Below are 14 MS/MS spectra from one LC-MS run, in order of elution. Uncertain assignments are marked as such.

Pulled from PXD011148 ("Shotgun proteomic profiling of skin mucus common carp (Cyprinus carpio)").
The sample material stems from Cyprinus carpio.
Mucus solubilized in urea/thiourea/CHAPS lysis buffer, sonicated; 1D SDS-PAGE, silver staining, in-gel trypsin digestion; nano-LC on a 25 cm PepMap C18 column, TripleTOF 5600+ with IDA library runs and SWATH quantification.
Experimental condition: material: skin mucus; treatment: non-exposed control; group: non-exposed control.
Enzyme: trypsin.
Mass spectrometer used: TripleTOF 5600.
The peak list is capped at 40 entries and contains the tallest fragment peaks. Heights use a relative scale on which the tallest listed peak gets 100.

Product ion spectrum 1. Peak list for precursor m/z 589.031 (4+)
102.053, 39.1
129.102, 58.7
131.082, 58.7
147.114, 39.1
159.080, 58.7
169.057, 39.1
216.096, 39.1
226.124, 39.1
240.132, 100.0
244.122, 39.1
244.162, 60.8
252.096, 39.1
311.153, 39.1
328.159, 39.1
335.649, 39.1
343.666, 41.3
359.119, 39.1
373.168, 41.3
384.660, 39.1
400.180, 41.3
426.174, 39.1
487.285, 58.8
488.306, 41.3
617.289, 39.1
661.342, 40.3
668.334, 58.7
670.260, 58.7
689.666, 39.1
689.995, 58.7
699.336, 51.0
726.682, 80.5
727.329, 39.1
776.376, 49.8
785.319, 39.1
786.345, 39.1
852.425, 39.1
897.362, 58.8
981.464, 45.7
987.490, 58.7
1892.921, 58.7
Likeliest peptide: KQQEFSEAIGDIWC[Carbamidomethyl]LSGC[Carbamidomethyl]PK (confidence 70%); alternatively something else (confidence 30%)
Assignments:
102.053, 39.1 [n/a]
129.102, 58.7 [y1-H2O]
131.082, 58.7 [n/a]
147.114, 39.1 [y1]
159.080, 58.7 [n/a]
169.057, 39.1 [n/a]
216.096, 39.1 [n/a]
226.124, 39.1 [n/a]
240.132, 100.0 [b2-NH3]
244.122, 39.1 [n/a]
244.162, 60.8 [y2]
252.096, 39.1 [n/a]
311.153, 39.1 [n/a]
328.159, 39.1 [n/a]
335.649, 39.1 [n/a]
343.666, 41.3 [n/a]
359.119, 39.1 [n/a]
373.168, 41.3 [n/a]
384.660, 39.1 [n/a]
400.180, 41.3 [n/a]
426.174, 39.1 [n/a]
487.285, 58.8 [n/a]
488.306, 41.3 [n/a]
617.289, 39.1 [b11++]
661.342, 40.3 [b5]
668.334, 58.7 [n/a]
670.260, 58.7 [n/a]
689.666, 39.1 [n/a]
689.995, 58.7 [n/a]
699.336, 51.0 [n/a]
726.682, 80.5 [n/a]
727.329, 39.1 [n/a]
776.376, 49.8 [n/a]
785.319, 39.1 [n/a]
786.345, 39.1 [n/a]
852.425, 39.1 [n/a]
897.362, 58.8 [n/a]
981.464, 45.7 [n/a]
987.490, 58.7 [n/a]
1892.921, 58.7 [b16]

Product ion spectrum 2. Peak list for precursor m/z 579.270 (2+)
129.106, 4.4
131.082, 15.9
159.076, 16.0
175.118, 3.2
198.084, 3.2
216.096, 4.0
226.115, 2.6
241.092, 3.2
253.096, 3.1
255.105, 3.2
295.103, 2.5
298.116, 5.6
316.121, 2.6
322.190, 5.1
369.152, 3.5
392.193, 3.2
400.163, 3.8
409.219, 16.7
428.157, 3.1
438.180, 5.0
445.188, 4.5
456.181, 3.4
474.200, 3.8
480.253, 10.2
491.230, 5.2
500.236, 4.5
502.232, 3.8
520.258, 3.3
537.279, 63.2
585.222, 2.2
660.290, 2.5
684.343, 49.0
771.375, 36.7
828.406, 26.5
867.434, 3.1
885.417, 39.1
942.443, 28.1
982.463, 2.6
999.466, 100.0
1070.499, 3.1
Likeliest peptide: unknown

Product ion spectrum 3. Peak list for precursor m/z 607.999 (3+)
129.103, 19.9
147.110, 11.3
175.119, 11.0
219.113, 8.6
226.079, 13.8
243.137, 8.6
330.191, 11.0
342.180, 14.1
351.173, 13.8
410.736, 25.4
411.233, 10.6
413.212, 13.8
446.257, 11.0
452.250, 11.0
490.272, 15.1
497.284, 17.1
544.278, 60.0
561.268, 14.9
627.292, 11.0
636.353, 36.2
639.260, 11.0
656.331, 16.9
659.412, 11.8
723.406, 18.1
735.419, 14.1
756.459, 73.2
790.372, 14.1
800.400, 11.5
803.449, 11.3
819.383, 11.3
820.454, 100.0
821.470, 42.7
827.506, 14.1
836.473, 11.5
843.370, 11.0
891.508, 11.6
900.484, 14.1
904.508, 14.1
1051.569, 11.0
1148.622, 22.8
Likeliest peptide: unknown

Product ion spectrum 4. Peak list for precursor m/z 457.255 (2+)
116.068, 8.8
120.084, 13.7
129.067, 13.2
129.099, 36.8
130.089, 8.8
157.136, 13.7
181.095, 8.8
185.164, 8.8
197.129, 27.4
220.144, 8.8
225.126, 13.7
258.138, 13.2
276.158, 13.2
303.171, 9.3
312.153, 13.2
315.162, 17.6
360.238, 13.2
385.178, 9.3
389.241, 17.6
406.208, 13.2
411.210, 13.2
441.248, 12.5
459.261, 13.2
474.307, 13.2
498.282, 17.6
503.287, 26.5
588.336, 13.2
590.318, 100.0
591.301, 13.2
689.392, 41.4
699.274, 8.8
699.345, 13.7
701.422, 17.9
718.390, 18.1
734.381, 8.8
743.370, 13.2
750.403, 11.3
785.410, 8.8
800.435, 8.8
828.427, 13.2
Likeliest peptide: [Gln->pyro-Glu]-QIVSNLEK (confidence 60%); alternatively [Gln->pyro-Glu]-QLVSNLEK (confidence 20%); alternatively something else (confidence 20%)
The I/L forms fit the peaks equally well.
Assignments (best match):
116.068, 8.8 [n/a]
120.084, 13.7 [n/a]
129.067, 13.2 [n/a]
129.099, 36.8 [n/a]
130.089, 8.8 [y1-NH3]
157.136, 13.7 [n/a]
181.095, 8.8 [n/a]
185.164, 8.8 [n/a]
197.129, 27.4 [a2]
220.144, 8.8 [n/a]
225.126, 13.7 [b2]
258.138, 13.2 [n/a]
276.158, 13.2 [y2]
303.171, 9.3 [n/a]
312.153, 13.2 [n/a]
315.162, 17.6 [n/a]
360.238, 13.2 [n/a]
385.178, 9.3 [n/a]
389.241, 17.6 [y3]
406.208, 13.2 [n/a]
411.210, 13.2 [n/a]
441.248, 12.5 [n/a]
459.261, 13.2 [n/a]
474.307, 13.2 [n/a]
498.282, 17.6 [n/a]
503.287, 26.5 [y4]
588.336, 13.2 [n/a]
590.318, 100.0 [y5]
591.301, 13.2 [n/a]
689.392, 41.4 [y6]
699.274, 8.8 [n/a]
699.345, 13.7 [n/a]
701.422, 17.9 [n/a]
718.390, 18.1 [n/a]
734.381, 8.8 [n/a]
743.370, 13.2 [n/a]
750.403, 11.3 [n/a]
785.410, 8.8 [n/a]
800.435, 8.8 [n/a]
828.427, 13.2 [n/a]

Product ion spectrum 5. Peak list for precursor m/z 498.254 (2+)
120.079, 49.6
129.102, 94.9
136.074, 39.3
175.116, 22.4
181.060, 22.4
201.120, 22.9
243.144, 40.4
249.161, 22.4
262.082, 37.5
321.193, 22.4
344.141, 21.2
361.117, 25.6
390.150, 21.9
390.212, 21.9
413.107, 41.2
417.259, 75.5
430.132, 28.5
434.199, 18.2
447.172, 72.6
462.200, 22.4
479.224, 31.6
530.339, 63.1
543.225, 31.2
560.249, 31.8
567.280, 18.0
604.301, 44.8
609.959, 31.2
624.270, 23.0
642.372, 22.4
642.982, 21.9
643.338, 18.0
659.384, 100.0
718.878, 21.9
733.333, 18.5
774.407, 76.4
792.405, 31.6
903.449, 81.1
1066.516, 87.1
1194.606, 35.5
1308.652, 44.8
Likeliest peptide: no confident match

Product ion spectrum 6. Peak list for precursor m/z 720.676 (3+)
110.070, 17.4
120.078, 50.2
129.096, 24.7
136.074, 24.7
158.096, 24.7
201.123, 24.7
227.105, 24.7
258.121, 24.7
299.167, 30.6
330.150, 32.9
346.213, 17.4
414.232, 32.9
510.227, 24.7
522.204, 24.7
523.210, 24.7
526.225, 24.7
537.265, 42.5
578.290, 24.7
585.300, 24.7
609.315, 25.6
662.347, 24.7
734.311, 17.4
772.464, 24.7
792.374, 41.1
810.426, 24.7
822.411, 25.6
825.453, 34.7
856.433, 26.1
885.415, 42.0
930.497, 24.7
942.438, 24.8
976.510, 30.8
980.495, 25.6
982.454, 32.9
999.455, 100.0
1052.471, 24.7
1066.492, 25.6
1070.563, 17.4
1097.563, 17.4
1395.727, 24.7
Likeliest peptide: no peptide assigned

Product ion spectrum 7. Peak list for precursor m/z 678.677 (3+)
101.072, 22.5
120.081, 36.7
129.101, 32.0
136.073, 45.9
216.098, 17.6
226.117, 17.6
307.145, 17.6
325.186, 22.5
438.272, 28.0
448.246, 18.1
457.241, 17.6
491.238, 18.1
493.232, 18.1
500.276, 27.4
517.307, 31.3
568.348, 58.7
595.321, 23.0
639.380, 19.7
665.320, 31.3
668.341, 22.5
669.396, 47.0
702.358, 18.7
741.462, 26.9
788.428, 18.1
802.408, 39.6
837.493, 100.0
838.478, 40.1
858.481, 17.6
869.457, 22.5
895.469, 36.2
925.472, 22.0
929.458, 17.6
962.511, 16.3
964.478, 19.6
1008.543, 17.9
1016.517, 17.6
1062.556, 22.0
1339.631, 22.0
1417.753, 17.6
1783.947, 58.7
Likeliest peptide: unknown

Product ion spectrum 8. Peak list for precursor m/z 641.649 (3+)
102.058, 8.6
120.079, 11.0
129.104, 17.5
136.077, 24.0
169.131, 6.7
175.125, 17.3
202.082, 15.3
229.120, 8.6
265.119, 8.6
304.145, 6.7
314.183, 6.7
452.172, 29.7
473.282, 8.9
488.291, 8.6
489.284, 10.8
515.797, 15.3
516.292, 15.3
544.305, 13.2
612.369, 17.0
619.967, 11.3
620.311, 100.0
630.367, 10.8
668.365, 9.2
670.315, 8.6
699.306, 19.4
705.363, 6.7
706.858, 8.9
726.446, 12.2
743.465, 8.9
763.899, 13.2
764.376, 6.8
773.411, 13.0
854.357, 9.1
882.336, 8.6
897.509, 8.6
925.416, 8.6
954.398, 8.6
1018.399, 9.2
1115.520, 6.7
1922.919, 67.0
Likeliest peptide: none found

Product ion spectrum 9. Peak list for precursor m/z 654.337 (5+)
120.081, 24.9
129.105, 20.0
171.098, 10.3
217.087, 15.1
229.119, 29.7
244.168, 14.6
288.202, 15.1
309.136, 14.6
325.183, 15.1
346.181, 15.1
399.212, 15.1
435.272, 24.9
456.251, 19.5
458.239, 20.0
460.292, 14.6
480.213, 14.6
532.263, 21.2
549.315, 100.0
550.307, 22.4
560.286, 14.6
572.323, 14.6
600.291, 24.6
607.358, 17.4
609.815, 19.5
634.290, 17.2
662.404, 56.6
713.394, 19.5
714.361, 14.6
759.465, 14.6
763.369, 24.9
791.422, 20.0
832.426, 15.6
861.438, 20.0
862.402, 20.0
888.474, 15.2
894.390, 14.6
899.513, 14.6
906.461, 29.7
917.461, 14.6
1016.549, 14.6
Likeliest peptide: unidentified

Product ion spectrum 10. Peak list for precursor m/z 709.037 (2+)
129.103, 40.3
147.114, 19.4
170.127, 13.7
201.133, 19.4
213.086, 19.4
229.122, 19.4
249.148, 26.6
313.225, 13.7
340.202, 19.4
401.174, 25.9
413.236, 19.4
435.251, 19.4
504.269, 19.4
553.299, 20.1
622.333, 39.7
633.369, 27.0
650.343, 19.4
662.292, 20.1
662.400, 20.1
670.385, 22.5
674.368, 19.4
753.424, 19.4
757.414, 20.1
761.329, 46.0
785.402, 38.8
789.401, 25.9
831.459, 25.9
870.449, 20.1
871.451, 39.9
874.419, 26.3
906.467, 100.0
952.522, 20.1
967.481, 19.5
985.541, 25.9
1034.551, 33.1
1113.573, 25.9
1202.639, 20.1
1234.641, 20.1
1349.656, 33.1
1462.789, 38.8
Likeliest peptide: no reliable match

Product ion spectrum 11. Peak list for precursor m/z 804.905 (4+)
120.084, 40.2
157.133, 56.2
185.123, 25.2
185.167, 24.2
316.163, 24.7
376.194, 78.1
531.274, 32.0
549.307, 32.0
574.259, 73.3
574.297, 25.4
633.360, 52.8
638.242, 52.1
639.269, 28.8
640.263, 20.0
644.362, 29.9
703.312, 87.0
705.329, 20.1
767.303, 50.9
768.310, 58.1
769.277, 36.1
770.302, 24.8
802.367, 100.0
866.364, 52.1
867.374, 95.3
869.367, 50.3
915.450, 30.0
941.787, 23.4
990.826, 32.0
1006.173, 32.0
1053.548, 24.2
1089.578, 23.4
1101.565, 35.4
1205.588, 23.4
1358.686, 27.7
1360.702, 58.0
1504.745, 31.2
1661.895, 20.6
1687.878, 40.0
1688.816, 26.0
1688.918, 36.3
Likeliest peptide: none found

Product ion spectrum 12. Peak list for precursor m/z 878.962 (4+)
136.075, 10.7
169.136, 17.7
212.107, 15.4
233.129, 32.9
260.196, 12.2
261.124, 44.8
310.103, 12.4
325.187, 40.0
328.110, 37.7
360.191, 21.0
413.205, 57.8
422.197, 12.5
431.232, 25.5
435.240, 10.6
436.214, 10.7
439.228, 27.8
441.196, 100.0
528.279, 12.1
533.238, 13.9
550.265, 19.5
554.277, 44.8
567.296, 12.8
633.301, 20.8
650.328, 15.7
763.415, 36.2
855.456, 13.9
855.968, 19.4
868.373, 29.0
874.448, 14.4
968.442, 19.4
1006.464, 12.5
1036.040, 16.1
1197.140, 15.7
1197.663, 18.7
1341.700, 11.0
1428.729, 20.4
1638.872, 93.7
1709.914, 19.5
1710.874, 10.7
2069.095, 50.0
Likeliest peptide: [Gln->pyro-Glu]-QSEILQPVQNPNLPYVAPISGGLREGMAFYLK (confidence 90%)
Modifications: cyclisation to pyroglutamate on the N-terminus
Assignments:
136.075, 10.7 [imm Y]
169.136, 17.7 [n/a]
212.107, 15.4 [n/a]
233.129, 32.9 [int PY-CO]
260.196, 12.2 [y2]
261.124, 44.8 [int PY]
310.103, 12.4 [b3-H2O]
325.187, 40.0 [int QPV]
328.110, 37.7 [b3]
360.191, 21.0 [int PYV]
413.205, 57.8 [a4]
422.197, 12.5 [n/a]
431.232, 25.5 [int PYVA]
435.240, 10.6 [n/a]
436.214, 10.7 [n/a]
439.228, 27.8 [int PVQN]
441.196, 100.0 [b4]
528.279, 12.1 [int PYVAP]
533.238, 13.9 [n/a]
550.265, 19.5 [n/a]
554.277, 44.8 [b5]
567.296, 12.8 [n/a]
633.301, 20.8 [n/a]
650.328, 15.7 [int PVQNPN]
763.415, 36.2 [n/a]
855.456, 13.9 [y16++]
855.968, 19.4 [n/a]
868.373, 29.0 [n/a]
874.448, 14.4 [precursor-H2O++++]
968.442, 19.4 [n/a]
1006.464, 12.5 [n/a]
1036.040, 16.1 [n/a]
1197.140, 15.7 [y22++]
1197.663, 18.7 [n/a]
1341.700, 11.0 [y12]
1428.729, 20.4 [y13]
1638.872, 93.7 [y15]
1709.914, 19.5 [y16]
1710.874, 10.7 [n/a]
2069.095, 50.0 [y19]

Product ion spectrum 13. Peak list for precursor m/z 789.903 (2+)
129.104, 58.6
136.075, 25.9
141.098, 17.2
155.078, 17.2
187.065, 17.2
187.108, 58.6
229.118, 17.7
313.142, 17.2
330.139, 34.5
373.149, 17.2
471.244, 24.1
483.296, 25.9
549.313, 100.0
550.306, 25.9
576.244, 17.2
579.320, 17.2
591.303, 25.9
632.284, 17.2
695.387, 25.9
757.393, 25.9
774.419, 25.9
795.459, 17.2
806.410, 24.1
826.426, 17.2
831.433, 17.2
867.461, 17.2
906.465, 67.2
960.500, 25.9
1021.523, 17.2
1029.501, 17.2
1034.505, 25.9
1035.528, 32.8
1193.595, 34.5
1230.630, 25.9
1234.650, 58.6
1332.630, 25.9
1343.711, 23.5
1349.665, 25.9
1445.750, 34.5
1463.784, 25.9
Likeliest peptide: unassigned

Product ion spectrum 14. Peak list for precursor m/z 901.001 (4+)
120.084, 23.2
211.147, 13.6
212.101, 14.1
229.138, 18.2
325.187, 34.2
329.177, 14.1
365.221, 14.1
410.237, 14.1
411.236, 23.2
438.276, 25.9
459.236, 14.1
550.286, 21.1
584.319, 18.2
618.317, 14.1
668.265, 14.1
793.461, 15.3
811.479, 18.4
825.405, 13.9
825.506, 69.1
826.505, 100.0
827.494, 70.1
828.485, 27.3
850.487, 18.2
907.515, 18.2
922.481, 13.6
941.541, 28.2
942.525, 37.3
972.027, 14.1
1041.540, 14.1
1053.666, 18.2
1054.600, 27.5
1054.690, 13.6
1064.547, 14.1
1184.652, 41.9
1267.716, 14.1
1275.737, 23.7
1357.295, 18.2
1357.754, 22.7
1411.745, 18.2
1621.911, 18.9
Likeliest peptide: no reliable match